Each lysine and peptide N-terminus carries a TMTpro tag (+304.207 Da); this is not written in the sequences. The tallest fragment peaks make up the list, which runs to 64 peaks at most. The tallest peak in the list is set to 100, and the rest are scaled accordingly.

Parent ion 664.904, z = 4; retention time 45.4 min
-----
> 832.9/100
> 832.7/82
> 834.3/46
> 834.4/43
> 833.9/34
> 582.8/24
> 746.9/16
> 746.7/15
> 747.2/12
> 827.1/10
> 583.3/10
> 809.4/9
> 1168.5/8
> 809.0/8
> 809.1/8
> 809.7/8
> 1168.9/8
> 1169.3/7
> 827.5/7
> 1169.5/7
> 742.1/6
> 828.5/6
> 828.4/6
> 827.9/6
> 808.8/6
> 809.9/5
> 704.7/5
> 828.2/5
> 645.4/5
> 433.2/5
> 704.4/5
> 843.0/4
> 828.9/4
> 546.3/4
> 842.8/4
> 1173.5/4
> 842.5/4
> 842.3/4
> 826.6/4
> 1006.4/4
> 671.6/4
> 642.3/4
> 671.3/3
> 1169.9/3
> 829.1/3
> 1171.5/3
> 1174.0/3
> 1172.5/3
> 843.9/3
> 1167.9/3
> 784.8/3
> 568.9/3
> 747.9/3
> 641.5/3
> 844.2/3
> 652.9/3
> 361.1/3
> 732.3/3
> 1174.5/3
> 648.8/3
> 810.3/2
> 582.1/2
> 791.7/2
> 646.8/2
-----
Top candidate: QLVSKPLSSSVSNNKR (90%)
Modified residues: only the fixed ones
Molecular formula: C97[13C]21H205N27[15N]6O34
Calculated monoisotopic mass: 2655.5853 Da
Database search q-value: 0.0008
Protein's organism: Homo sapiens
Residues the ladder does not order: S4-K5, P6-R16
Identified fragments: 433.2 [b1] | 546.3 [b2] | 582.8 [b5^2] | 645.4 [b3] | 746.9 [y11^2] | 809.4 [b10-H2O^2]

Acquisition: Sample origin: Homo sapiens. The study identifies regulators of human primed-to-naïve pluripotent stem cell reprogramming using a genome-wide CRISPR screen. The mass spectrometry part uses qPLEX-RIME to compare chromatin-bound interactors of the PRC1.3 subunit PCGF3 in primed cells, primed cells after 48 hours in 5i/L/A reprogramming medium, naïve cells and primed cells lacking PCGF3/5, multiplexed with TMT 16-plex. The sample: material: pluripotent stem cell chromatin; extract: anti-PCGF3+5 chromatin immunoprecipitation (RIME). Digestion was done with trypsin. Instrument: Orbitrap Fusion Lumos; fragmentation: CID. Fragment m/z values are accurate only to about 0.5.